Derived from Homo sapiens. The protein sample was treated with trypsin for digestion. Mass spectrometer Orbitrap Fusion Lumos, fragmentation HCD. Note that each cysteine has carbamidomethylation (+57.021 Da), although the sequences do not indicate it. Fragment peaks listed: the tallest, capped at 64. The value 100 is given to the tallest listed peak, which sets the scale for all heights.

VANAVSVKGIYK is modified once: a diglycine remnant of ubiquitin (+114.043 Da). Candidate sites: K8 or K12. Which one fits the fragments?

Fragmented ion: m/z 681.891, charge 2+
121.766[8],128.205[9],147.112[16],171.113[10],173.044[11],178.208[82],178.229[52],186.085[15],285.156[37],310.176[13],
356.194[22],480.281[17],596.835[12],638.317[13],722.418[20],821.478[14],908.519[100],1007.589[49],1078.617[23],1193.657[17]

So it is K8: VANAVSVK[GG]GIYK. Modification at K8 explains y1 at 147.112, y2 at 310.176 and y4 at 480.281; modification at K12 does not.

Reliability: high
Peak labels: 147.112 y1; 310.176 y2; 480.281 y4; 722.418 y5; 821.478 y6; 908.519 y7; 1007.589 y8; 1078.617 y9; 596.835 y10++; 171.113 b2; 285.156 b3; 356.194 b4; 186.085 int AN